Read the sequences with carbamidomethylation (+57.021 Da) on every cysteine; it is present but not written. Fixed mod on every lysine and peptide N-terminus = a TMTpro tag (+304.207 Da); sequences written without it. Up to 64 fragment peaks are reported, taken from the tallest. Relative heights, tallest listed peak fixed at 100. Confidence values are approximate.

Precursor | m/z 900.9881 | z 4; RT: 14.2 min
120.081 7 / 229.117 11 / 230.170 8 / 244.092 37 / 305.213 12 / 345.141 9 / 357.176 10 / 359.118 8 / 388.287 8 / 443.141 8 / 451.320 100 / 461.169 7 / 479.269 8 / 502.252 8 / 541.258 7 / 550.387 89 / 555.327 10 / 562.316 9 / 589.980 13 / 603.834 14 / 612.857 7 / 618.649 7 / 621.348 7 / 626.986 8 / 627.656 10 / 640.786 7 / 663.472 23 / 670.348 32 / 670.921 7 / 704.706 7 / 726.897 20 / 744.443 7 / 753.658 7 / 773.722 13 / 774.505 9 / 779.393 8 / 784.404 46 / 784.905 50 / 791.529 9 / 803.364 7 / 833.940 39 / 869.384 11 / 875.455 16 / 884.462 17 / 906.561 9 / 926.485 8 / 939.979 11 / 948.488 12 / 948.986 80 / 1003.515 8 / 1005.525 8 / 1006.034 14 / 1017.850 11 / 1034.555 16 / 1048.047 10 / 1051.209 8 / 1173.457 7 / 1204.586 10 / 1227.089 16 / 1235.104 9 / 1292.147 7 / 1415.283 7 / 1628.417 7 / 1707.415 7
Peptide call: QEDKDDLDVTELTNEDLLDQLVK (confidence 0.99)
Modified residues: only the fixed ones | Chemical formula: C137[13C]21H261N31[15N]6O56 | Error: -0.2 ppm | Intensity explained: 69% | Source protein: Lamina-associated polypeptide 2, isoform alpha (TMPO, P42166) | Protein positions: 104-126 | Species: Homo sapiens | Order not fixed by the main ion series: Q1-E2, D3-K4, T13-D16
Ions assigned: 229.117 DL internal | 244.092 NE internal | 305.213 tag ion | 345.141 TNE internal | 357.176 LDQ internal | 359.118 NED internal | 451.320 y1 | 550.387 y2 | 555.327 b4²⁺ | 562.316 b2 | 603.834 b5-H2O²⁺ | 663.472 y3 | 670.348 b6²⁺ | 726.897 b7²⁺ | 774.505 y4-NH3 | 784.404 b8²⁺ | 784.905 b8²⁺ M+1 | 791.529 y4 | 833.940 b9²⁺ | 875.455 b10-H2O²⁺ | 884.462 b10²⁺ | 906.561 y5 | 939.979 b11-H2O²⁺ | 948.986 b11²⁺ | 1005.525 b12²⁺ | 1006.034 b12²⁺ M+1 | 1235.104 b16²⁺

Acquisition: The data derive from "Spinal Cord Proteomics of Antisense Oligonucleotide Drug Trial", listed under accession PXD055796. The origin of the sample is Homo sapiens. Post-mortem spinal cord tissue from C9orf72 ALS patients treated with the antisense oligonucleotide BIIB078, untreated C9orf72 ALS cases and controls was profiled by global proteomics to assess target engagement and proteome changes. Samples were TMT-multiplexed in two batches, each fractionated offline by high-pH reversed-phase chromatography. Sample details: run type: fraction series; material: spinal cord tissue; extract: high-pH reversed-phase peptide fraction; fraction: 60. Protease for the digest: trypsin. Note that the data were acquired on Orbitrap Astral with HCD fragmentation.